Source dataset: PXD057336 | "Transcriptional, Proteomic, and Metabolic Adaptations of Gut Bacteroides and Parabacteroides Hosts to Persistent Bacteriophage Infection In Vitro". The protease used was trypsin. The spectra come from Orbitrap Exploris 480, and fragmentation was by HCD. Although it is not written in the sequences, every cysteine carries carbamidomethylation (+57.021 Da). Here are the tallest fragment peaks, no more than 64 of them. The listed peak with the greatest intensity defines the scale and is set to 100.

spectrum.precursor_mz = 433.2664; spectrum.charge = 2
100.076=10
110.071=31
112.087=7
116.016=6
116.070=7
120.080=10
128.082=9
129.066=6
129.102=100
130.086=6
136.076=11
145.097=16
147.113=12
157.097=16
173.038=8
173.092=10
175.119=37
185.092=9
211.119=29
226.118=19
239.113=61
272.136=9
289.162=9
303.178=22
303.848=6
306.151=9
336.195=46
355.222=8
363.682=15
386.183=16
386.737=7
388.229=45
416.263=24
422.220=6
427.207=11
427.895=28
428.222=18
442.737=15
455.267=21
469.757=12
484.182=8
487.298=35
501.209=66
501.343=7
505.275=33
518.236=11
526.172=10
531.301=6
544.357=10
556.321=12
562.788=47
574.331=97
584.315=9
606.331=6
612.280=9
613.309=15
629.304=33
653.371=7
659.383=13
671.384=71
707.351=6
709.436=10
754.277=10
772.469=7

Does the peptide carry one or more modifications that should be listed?
No, there is none to report.

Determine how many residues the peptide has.
9 amino acid residues.

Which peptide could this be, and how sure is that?
GVAHIGALK
Assignment confidence: very likely

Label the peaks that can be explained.
  110.071 immonium H
  129.102 a2
  130.086 y1-NH3
  147.113 y1
  157.097 b2
  355.222 y7 2+
  501.343 y5
  606.331 b7
  709.436 y7